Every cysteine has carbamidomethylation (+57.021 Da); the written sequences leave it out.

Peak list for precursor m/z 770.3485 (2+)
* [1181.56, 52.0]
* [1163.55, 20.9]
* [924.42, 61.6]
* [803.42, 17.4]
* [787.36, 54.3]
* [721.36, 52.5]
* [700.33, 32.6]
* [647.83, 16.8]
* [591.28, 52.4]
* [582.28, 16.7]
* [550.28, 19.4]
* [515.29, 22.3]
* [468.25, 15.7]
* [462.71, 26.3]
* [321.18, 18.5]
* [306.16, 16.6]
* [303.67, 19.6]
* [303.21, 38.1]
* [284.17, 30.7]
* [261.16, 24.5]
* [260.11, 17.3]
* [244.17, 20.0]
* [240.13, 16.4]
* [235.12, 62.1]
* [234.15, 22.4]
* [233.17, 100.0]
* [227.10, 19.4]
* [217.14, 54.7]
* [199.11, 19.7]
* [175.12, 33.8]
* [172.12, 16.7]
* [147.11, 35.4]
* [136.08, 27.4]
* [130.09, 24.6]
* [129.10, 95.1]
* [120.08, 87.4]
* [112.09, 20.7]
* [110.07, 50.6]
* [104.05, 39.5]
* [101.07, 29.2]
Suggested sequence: FIGSLHSYS(ph)FSSK (0.65); else FIGSLHS(ph)YSFSSK (0.35)
Source protein: Peroxynitrite isomerase THAP4 (THAP4, Q8WY91) | Taxon: Homo sapiens | Measured neutral mass: 1538.682 Da
Assigned peaks (best match):
110.07  immonium H
120.08  immonium F
129.10  y1-H2O
130.09  y1-NH3
136.08  immonium Y
147.11  y1
233.17  a2
234.15  y2
261.16  b2
321.18  y3
462.71  y8-H3PO4++
468.25  y4
591.28  y11-H3PO4++
647.83  y12-H3PO4++
700.33  y6-H3PO4
721.36  p-H3PO4++
787.36  y7-H3PO4
924.42  y8-H3PO4
1181.56  y11-H3PO4

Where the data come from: Material from Homo sapiens was analysed. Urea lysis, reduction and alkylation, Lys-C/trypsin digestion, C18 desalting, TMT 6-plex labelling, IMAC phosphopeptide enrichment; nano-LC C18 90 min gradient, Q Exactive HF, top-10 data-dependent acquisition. Recorded for this sample: material: cultured cells (cell line). Which instrument? Q Exactive HF.